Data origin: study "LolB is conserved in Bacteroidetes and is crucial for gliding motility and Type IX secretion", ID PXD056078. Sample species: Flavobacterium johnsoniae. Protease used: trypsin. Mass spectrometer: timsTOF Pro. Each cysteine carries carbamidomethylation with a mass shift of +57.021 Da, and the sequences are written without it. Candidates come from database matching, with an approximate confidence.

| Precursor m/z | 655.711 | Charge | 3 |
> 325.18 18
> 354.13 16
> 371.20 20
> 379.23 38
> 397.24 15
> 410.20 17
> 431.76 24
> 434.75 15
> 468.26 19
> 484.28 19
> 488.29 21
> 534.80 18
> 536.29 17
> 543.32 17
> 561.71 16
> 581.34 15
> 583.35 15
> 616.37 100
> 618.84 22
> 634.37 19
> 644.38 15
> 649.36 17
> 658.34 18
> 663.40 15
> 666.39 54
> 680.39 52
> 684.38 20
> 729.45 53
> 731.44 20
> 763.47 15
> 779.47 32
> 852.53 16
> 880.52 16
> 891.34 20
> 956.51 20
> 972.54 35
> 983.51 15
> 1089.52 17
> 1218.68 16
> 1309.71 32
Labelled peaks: 616.37 -> y5, 729.45 -> y6 +L, 972.54 -> y8 +NE, 543.32 -> y9 2+ +L, 371.20 -> b3 +QLE, 484.28 -> b4 +I, 581.34 -> b5 +P, 680.39 -> b6 +V, 779.47 -> b7 +V, 880.52 -> b8 +T, 534.80 -> y9-NH3 2+, 634.37 -> y11-H2O 2+, 684.38 -> y12-NH3 2+, 1218.68 -> b11-H2O, 852.53 -> a8
Top candidate: QLEIPVVTLNELLLENK, very strong
Elemental formula: C89H153N21O28; Monoisotopic mass: 1964.1194 Da; Cleavages seen: 9 of 16; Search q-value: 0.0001; Protein: Methyltransferase FkbM family (Fjoh_0324, A5FN58); Protein positions: 144-160; Observed mass: 1964.111 Da; Order taken from the database: Q1-E3, N10-E11, L13-K17